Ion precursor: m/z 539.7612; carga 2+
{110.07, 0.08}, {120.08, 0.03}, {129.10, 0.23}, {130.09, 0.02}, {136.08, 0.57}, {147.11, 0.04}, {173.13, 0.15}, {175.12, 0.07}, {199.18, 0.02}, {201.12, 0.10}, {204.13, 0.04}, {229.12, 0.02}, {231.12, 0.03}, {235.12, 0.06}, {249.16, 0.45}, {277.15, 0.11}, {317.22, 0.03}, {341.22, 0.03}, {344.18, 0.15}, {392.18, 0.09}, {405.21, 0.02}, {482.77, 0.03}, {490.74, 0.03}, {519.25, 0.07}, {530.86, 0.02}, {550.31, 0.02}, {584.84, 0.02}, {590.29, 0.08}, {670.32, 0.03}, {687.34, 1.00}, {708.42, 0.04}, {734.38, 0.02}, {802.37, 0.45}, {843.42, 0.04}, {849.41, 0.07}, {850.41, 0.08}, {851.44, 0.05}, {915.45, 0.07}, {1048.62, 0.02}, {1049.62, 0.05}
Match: YLDPANTER (confidence 99%)
Formula: C46H71N13O17
Intensity explained: 72%
Bonds covered: 7 of 8
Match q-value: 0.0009
From protein: Leucine--tRNA ligase (leuS, B2UM29)
Species: Akkermansia muciniphila
Order taken from the database: T7-E8
Fragment annotation: {"175.12": "y1", "405.21": "y3", "519.25": "y4", "590.29": "y5", "687.34": "y6", "344.18": "y6++", "802.37": "y7", "915.45": "y8", "277.15": "b2", "392.18": "b3", "670.32": "y6-NH3", "249.16": "a2", "201.12": "internal LD-CO", "229.12": "internal LD", "136.08": "imm. Y"}

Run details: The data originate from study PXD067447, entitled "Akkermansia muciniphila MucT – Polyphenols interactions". The analysed material came from Akkermansia muciniphila ATCC BAA-835. Protease: trypsin. MS/MS on Orbitrap Exploris 480, fragmentation by HCD.